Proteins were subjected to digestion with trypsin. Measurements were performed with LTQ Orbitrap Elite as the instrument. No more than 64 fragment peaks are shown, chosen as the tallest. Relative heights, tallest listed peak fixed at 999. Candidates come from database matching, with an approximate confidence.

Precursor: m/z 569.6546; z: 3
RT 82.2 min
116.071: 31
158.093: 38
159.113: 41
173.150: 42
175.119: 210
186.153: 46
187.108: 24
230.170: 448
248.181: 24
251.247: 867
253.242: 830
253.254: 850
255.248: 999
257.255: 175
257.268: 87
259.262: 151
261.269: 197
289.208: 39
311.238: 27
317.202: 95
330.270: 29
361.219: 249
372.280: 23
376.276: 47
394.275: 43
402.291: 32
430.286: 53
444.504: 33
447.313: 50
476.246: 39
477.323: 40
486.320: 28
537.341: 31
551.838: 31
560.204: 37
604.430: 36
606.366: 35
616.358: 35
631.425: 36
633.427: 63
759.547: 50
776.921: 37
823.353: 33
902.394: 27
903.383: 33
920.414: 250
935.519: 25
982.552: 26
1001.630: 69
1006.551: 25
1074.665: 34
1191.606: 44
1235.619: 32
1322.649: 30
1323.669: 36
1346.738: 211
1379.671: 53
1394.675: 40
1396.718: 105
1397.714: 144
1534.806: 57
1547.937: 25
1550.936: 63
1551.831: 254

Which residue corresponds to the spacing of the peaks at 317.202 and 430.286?
The gap is 113.084, which matches leucine or isoleucine (L/I), residue mass 113.084.

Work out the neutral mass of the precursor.
Multiplying (m/z − 1.00728) by 3 gives a neutral mass of 1705.942 Da.

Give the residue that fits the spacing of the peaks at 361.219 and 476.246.
The match is aspartate (D): gap 115.027, residue mass 115.027.

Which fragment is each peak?
175.119  y1
361.219  y3
476.246  y4
823.353  y7
920.414  y8
317.202  b1
430.286  b2
394.275  b3²⁺
486.320  b5²⁺
551.838  b6²⁺
616.358  b7²⁺
1346.738  b8
158.093  y1-NH3
903.383  y8-NH3
289.208  a1
402.291  a2
759.547  a3
230.170  whole tag

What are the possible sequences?
(+229.16)-SLK(+229.16)PSMEDSVR
Match confidence: firm

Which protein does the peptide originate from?
EF-hand domain-containing protein (MGAL_10B028250, A0A8B6FGQ6), residues 40 to 50; the same sequence is also encoded elsewhere (other genes: 1).

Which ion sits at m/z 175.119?
The ion observed at m/z 175.119 is y1. It represents the last residue (R), charge 1+.

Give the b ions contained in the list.
b1, b2, b3, b5, b6, b7 and b8.

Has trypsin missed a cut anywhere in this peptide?
Count: 0.